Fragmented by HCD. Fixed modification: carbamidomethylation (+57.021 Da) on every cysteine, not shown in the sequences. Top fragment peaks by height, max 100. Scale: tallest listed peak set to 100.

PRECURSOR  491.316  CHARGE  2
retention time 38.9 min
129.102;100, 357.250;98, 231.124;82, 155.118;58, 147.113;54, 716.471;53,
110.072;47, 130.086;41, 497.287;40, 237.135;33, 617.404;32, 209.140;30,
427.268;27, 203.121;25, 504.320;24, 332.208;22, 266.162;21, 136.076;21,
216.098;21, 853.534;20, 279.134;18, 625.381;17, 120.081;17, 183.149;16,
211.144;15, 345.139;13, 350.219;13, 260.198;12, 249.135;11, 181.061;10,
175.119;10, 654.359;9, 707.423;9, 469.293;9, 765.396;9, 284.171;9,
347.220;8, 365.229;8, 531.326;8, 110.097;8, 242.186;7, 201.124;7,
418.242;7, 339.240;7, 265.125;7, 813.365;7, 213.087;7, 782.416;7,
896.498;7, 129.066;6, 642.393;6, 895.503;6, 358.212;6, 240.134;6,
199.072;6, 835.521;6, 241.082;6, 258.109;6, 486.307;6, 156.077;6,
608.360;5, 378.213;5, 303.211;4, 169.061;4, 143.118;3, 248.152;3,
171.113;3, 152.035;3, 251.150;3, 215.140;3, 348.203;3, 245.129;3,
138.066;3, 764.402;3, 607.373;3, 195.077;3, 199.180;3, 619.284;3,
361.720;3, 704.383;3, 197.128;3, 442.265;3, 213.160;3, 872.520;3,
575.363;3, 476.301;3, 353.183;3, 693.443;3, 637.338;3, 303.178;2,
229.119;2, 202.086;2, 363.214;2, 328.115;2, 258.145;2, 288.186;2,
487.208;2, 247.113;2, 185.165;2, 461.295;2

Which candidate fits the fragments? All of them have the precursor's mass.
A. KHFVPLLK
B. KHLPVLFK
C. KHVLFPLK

KHVLFPLK (C). Matched b and y ions: 8 for A, 9 for B and 13 for C.

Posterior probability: 0.99
Annotation:
mz,ion
110.072,imm(H)
120.081,imm(F)
129.102,y1-H2O
130.086,y1-NH3
147.113,y1
183.149,internal-PL-CO
185.165,internal-VL-CO
209.140,internal-HV-CO
211.144,internal-PL
213.160,internal-VL
237.135,internal-HV
242.186,y2-H2O
245.129,internal-FP
248.152,b2-H2O
249.135,b2-NH3
260.198,y2
266.162,b2
339.240,y3-H2O
347.220,b3-H2O
348.203,b3-NH3
350.219,internal-HVL
357.250,y3
358.212,internal-LFP
361.720,b6^2
365.229,b3
427.268,y7^2
486.307,y4-H2O
497.287,internal-HVLF
504.320,y4
607.373,b5-H2O
608.360,b5-NH3
617.404,y5
625.381,b5
716.471,y6
835.521,b7
853.534,y7